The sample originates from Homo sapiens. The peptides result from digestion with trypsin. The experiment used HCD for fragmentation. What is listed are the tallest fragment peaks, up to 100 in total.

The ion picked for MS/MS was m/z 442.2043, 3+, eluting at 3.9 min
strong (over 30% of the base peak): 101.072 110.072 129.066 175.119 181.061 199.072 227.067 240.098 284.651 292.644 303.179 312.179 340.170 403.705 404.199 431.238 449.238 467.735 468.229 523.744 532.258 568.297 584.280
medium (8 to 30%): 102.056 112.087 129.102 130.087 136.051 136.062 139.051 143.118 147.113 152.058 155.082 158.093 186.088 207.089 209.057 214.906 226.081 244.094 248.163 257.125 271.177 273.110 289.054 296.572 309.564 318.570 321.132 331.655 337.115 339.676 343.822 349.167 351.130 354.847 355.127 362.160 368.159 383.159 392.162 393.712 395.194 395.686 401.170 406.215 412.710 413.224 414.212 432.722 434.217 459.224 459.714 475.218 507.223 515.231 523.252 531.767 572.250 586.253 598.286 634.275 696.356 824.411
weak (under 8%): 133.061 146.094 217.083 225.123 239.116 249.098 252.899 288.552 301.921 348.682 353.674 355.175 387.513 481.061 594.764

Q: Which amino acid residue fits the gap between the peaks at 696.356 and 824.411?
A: The residue matching the gap of 128.055 is glutamine (Q), residue mass 128.059.

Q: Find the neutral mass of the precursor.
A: The neutral mass is 1323.591 Da, from (m/z − 1.00728) × 3.

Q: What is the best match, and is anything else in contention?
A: EDQQQQHQQR
Conf.: very strong, 99%

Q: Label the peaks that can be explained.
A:
101.072  immonium Q
102.056  a1
110.072  immonium H
112.087  immonium R-NH3
158.093  y1-NH3
175.119  y1
217.083  a2
227.067  b2-H2O
284.651  y4^2
303.179  y2
340.170  y5-NH3^2
348.682  y5^2
355.127  b3-H2O
404.199  y6-NH3^2
412.710  y6^2
413.224  y3-H2O
414.212  y3-NH3
431.238  y3
468.229  y7-NH3^2
532.258  y8-NH3^2
568.297  y4
598.286  y9^2
696.356  y5
824.411  y6

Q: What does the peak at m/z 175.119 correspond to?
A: The signal at m/z 175.119 corresponds to y1, namely the last residue (R), charge 1+.